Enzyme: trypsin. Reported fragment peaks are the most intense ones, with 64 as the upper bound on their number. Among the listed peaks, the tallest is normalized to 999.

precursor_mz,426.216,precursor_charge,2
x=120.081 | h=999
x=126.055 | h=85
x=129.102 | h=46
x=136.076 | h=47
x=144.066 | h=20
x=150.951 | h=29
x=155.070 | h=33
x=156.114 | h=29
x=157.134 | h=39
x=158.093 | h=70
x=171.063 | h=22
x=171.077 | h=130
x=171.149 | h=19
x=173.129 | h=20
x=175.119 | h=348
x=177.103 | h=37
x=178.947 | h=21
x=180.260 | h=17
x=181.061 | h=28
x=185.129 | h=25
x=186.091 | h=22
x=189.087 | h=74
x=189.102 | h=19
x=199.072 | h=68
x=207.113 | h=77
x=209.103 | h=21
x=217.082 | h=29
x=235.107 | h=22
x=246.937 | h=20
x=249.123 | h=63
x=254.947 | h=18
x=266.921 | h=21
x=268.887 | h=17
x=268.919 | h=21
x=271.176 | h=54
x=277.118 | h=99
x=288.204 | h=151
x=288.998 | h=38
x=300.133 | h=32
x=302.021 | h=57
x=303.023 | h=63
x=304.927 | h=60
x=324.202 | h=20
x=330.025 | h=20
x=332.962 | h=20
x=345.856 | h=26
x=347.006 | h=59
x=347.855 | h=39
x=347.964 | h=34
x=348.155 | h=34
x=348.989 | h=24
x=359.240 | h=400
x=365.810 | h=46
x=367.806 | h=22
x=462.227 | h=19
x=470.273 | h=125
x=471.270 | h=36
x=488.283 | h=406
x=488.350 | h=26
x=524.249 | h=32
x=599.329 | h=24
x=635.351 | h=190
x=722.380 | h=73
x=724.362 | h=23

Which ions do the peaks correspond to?
y1 (175.119), y2 (288.204), y3 (359.240), y4 (488.283), y5 (635.351), y6 (722.380), b2 (217.082), y1-NH3 (158.093), y2-NH3 (271.176), y4-H2O (470.273), b2-H2O (199.072), a2 (189.087), internal-AL-CO (157.134), internal-AL (185.129), internal-SF-CO (207.113), internal-SF (235.107), internal-FE-CO (249.123), internal-FE (277.118), internal-FEA (348.155), F immonium (120.081)

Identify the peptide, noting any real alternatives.
- ESFEALR | 0.99

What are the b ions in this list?
b2.